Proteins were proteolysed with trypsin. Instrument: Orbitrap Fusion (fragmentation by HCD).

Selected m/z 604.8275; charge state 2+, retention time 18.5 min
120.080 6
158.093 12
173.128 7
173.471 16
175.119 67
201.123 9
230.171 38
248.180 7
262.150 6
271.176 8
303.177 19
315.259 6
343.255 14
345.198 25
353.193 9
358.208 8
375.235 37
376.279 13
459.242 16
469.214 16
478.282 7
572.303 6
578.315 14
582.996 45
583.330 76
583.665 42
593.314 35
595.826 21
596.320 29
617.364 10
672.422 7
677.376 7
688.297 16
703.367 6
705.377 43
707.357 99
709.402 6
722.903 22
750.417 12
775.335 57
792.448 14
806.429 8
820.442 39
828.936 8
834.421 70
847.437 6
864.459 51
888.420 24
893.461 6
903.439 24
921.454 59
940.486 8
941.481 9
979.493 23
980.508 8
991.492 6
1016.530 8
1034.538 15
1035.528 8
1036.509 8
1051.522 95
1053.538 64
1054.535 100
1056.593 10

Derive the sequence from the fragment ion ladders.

A precursor at m/z 604.8275 with charge 2+ means a neutral mass of 1207.640 Da.

The y-ion series, read from the C-terminus, with a start of 19.018 (water plus a proton):
y1 175.119: +156.101 = R
y3 375.235: +200.116 = maybe L/I + S, or T + V; order not shown
y? 750.417: +375.182 = a gap that this step does not resolve
y? 864.459: +114.042 = N
Remaining mass between the last y ion and MH+: 344.19 = D with the terminal +229.16

Start at 1.007 (a proton) and follow the b series from the N-terminus:
b1 345.198: +344.191 = D with the terminal +229.16
b2 459.242: +114.044 = N
b4 705.377: +246.135 = maybe F + V; order not shown
b5 834.421: +129.044 = E
b6 921.454: +87.033 = S
b7 1034.538: +113.084 = L/I
From the last b ion up to MH+ less water: 156.10 = R

Reading, N- to C-terminus: (tmt)-DN(246.135 Da)ESLR (unresolved stretches are given as masses). Leu and Ile weigh the same, so both are written L.

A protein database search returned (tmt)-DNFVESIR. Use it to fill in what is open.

Gap 246.135 -> FV (246.137)
Its calculated mass is 1207.640 Da, and the precursor gives 1207.640.

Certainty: 99%
Fragment annotation: y1 +R at 175.119 | y3 +SI at 375.235 | y6 +FVE at 750.417 | y7 +N at 864.459 | b1 +(tmt)-D at 345.198 | b2 +N at 459.242 | b4 +FV at 705.377 | b5 +E at 834.421 | b6 +S at 921.454 | b7 +I at 1034.538 | y1-17 at 158.093 | y2-17 at 271.176 | y3-17 at 358.208 | y7-17 at 847.437 | b6-18 at 903.439 | b7-18 at 1016.530 | a3 at 578.315 | a5 at 806.429 | a6 at 893.461 | precursor-18^2 at 595.826 | precursor-17^2 at 596.320 | immonium F at 120.080 | whole tag at 230.171